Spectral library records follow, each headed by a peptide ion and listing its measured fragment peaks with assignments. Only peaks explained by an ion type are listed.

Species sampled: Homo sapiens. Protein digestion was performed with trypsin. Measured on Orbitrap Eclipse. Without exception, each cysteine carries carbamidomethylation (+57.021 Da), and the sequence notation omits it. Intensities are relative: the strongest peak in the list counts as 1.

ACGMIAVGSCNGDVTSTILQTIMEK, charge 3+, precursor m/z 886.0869
232.0749:0.06 (b2) / 258.1448:0.05 (y2-H2O) / 276.1553:0.11 (y2) / 287.0986:0.06 (NGD internal) /
289.0965:0.15 (b3) / 349.0999:0.06 (CGM internal) / 373.1905:0.05 (GMIA internal) / 392.1422:0.06 (a4) /
407.1960:0.35 (y3) / 420.1371:0.21 (b4) / 505.2262:0.09 (a5) / 520.2799:0.18 (y4) /
533.2211:0.29 (b5) / 576.2633:0.05 (a6) / 604.2583:0.35 (b6) / 621.3276:0.28 (y5) /
675.3317:0.09 (a7) / 703.3267:0.67 (b7) / 731.3756:0.05 (y6-H2O) / 732.3593:0.06 (y6-NH3) /
749.3860:0.42 (y6) / 760.3481:0.07 (b8) / 847.3799:0.05 (b9) / 862.4700:1.00 (y7) /
975.5541:0.34 (y8) / 977.4662:0.16 (y18(2+)) / 1026.9998:0.08 (y19(2+)) / 1062.5188:0.07 (y20(2+)) /
1076.6018:0.29 (y9) / 1163.6337:0.43 (y10) / 1264.6813:0.55 (y11) / 1293.5020:0.24 (b13) /
1363.7496:0.08 (y12) / 1392.5701:0.15 (b14) / 1493.6182:0.05 (b15) / 1663.6864:0.06 (b17-H2O)
Conf.: 0.99

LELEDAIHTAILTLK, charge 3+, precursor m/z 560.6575
215.1388:0.46 (a2) / 243.1337:0.48 (b2) / 260.1966:0.03 (y2) / 316.1135:0.02 (EDA internal) /
356.2178:0.03 (b3) / 358.1606:0.04 (LED internal) / 361.2442:0.04 (y3) / 429.1975:0.07 (LEDA internal) /
439.7762:0.02 (y8-H2O(2+)) / 448.7814:0.06 (y8(2+)) / 474.3282:0.03 (y4) / 479.9481:0.02 (y13(3+)) /
480.2825:0.02 (y13(3+) isotope) / 505.3235:0.02 (y9(2+)) / 540.8419:0.04 (y10(2+)) / 554.6534:0.04 (parent-H2O(3+)) /
554.9875:0.05 (parent-H2O(3+) isotope) / 587.4124:0.02 (y5) / 589.3495:0.02 (y11-H2O(2+)) / 598.3553:0.11 (y11(2+)) /
653.8708:0.06 (y12-H2O(2+)) / 658.4490:0.04 (y6) / 662.8763:0.20 (y12(2+)) / 710.4128:0.07 (y13-H2O(2+)) /
710.9145:0.07 (y13-H2O(2+) isotope) / 719.4183:1.00 (y13(2+)) / 759.4963:0.11 (y7) / 774.9340:0.10 (y14-H2O(2+)) /
775.4354:0.10 (y14-H2O(2+) isotope) / 783.9393:0.23 (y14(2+)) / 784.4407:0.27 (y14(2+) isotope) / 878.5443:0.02 (y8-H2O) /
896.5549:0.17 (y8) / 1009.6389:0.04 (y9) / 1080.6754:0.02 (y10) / 1195.7019:0.04 (y11)
Conf.: 0.99

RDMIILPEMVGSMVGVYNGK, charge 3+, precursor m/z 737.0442
204.1343:0.08 (y2) / 227.1027:0.19 (PE internal) / 318.1773:0.16 (y3) / 358.1434:0.11 (PEM internal) /
457.2120:0.05 (PEMV internal) / 464.2143:0.06 (y4-NH3) / 481.2410:0.33 (y4) / 484.7657:0.13 (b8(2+)) /
514.2335:0.05 (PEMVG internal) / 516.2603:0.08 (b4) / 550.2859:0.18 (b9(2+)) / 580.3093:0.12 (y5) /
599.8201:0.18 (b10(2+)) / 628.3308:0.13 (b11(2+)) / 629.3441:0.35 (b5) / 637.3309:0.80 (y6) /
662.8418:0.12 (b12-H2O(2+)) / 671.8472:0.08 (b12(2+)) / 672.3486:0.09 (b12(2+) isotope) / 714.4338:0.09 (a6) /
725.3497:0.08 (y14-H2O(2+)) / 728.3621:0.10 (b13-H2O(2+)) / 728.8635:0.10 (b13-H2O(2+) isotope) / 734.3530:0.14 (y14(2+)) /
742.4286:1.00 (b6) / 786.9017:0.07 (b14(2+)) / 867.4399:0.17 (y8) / 954.4719:0.22 (y9) /
968.5238:0.78 (b8) / 993.4822:0.07 (y10-H2O) / 1011.4933:0.81 (y10) / 1071.5690:0.04 (a9) /
1099.5643:0.54 (b9) / 1110.5618:0.17 (y11) / 1198.6329:0.09 (b10) / 1241.6025:0.06 (y12) /
1255.6543:0.05 (b11) / 1324.6760:0.13 (b12-H2O) / 1342.6865:0.06 (b12) / 1467.6979:0.06 (y14)
Conf.: 0.99